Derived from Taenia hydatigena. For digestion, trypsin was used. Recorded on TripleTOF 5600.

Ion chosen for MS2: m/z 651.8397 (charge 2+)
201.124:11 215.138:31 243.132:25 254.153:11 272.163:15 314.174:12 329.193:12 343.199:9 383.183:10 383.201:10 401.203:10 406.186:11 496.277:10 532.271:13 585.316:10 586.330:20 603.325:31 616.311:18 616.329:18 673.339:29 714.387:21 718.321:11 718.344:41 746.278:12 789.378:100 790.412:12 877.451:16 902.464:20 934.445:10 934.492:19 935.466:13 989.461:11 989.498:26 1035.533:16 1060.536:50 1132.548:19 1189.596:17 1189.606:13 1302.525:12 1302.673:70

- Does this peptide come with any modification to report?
  No modifications to list.

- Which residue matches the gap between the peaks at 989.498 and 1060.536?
  The residue matching the gap of 71.038 is alanine (A), residue mass 71.037.

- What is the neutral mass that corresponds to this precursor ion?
  The value is 1301.665 Da, the product of (m/z − 1.00728) and 2.

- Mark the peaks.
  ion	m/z
internal-SL	201.124
a2+	215.138
b2+	243.132
b3+	314.174
internal-ASLA	343.199
b4+	401.203
b5-H2O+	496.277
b6+	585.316
y6+	603.325
y7+	718.344
y8+	789.378
y9+	902.464
y10+	989.498
y11+	1060.536
y12+	1189.596

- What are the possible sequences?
  LEASLADATANAR
Probability correct: 90%

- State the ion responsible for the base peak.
  m/z: 789.378 | Ion: y8+ | Description: the last 8 residues (ADATANAR), charge 1+

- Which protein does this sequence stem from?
  Myosin-11 (TcWFU_007786, A0ABR4QE06, Taenia crassiceps), residues 1461 to 1473 (other genes whose proteins hold it: 2).

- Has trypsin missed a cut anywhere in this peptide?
  Missed sites: 0.